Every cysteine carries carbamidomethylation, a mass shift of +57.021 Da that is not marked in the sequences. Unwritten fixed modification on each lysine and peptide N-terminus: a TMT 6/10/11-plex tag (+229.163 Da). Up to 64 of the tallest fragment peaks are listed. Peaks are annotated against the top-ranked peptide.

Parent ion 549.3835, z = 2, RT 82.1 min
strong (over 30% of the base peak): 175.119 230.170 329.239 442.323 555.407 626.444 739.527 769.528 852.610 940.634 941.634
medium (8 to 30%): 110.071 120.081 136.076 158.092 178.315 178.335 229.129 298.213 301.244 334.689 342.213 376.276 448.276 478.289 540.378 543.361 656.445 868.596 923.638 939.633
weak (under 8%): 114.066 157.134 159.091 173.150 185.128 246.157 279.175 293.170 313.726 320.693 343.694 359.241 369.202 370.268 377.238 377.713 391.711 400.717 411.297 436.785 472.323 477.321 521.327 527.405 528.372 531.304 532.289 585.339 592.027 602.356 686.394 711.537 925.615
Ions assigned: b5 = 739.53 | b4 = 626.44 | y7 = 769.53 | tag ion = 230.17 | y1 = 175.12 | b1 = 329.24 | b3 = 555.41 | b2 = 442.32 | b6 = 852.61 | a1 = 301.24 | y6 = 656.45 | y2-NH3 = 229.13 | y5 = 543.36 | y1-NH3 = 158.09 | y3-NH3 = 342.21 | parent-H2O^2 = 540.38 | int. LIA = 298.21 | y4 = 472.32 | y2 = 246.16 | int. LIAL = 411.30 | int. IA-CO = 157.13 | int. IA = 185.13 | a5 = 711.54 | y3 = 359.24
Shortlist:
  VLIALLAR, probability 0.99
Formula: C49[13C]4H97N12[15N]O11; Error: -1.0 ppm; Bonds covered: 7 of 7; Protein: Procollagen galactosyltransferase 1 (COLGALT1, Q8NBJ5); Species: Homo sapiens; Stretches of unproven order: none

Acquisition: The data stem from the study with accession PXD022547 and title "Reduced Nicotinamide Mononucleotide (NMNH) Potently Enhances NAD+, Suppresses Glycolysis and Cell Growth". Species of origin: Homo sapiens. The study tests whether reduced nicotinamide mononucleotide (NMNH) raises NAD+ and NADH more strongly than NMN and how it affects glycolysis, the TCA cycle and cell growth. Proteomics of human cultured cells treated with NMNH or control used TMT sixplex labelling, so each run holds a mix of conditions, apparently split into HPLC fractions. Experimental condition: material: cultured cells. Digestion protease: trypsin. The measurements used Orbitrap Fusion Lumos as the mass spectrometer and HCD for fragmentation.